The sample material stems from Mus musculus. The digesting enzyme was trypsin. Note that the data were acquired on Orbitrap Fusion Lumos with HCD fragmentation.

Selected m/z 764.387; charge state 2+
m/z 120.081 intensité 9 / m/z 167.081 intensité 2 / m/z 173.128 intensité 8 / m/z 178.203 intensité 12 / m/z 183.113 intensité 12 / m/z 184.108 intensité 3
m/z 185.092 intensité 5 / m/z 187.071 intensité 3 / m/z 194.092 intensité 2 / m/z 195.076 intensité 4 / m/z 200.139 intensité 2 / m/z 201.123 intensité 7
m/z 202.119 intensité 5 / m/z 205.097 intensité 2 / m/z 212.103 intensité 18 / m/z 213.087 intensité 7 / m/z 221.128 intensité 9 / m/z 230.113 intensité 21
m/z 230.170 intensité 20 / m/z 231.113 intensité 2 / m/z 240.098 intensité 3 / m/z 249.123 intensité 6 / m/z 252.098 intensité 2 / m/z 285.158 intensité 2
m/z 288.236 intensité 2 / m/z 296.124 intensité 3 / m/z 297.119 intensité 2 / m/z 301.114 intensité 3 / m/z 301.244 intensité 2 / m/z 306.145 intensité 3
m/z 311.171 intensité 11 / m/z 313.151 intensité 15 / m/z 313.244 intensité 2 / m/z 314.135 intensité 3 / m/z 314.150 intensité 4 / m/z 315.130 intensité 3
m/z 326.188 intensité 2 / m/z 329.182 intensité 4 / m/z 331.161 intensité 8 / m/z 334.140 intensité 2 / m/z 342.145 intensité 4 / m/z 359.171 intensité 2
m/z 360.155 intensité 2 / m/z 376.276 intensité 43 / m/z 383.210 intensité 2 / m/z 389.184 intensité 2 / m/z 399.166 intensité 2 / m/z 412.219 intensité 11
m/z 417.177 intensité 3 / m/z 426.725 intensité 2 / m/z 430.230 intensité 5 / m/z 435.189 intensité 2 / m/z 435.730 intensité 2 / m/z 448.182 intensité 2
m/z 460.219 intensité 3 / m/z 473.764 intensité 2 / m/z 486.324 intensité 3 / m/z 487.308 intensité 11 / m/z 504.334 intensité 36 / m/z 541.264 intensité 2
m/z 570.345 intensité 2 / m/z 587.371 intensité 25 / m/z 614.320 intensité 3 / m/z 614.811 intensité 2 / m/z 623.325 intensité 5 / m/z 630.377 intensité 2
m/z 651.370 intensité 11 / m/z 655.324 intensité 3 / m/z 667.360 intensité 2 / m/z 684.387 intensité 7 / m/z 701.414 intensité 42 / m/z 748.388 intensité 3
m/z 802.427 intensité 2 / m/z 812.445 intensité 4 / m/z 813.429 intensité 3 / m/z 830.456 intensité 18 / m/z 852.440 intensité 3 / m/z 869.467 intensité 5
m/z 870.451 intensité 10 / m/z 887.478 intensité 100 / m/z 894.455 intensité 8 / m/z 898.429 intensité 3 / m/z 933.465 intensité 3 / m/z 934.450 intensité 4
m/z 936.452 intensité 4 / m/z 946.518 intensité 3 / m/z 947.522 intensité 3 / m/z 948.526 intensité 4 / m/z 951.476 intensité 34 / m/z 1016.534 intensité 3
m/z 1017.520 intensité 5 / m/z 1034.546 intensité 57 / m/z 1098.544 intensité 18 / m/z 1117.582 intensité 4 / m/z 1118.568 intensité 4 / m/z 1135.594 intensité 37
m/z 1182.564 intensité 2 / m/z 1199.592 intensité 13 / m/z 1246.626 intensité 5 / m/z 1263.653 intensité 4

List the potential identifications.
VTQTFGENM(ox)QK(tmt), 0.99

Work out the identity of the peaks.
{"Imm-F": 120.081, "a2": 173.128, "b2-18": 183.113, "b2": 201.123, "intact tag": 230.170, "internal-GEN": 301.114, "internal-TFG": 306.145, "b3-18": 311.171, "internal-TQT-18": 313.151, "b3": 329.182, "internal-TQT": 331.161, "internal-FGE": 334.140, "y1": 376.276, "b4-18": 412.219, "b4": 430.230, "internal-TFGE": 435.189, "internal-FGEN": 448.182, "y2-18": 486.324, "y2-17": 487.308, "y2": 504.334, "y7-17(2+)": 541.264, "y3-64": 587.371, "y3": 651.370, "y9-18(2+)": 655.324, "y4-64": 701.414, "y4-17": 748.388, "y5-64": 830.456, "y6-64": 887.478, "y5": 894.455, "y6-18": 933.465, "y6-17": 934.450, "y6": 951.476, "y7-64": 1034.546, "y7": 1098.544, "y8-64": 1135.594, "y8-17": 1182.564, "y8": 1199.592, "y9-64": 1263.653}

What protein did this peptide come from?
Apolipoprotein A-IV (Apoa4, P06728), residues 120 to 130.

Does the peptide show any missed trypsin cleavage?
No missed sites.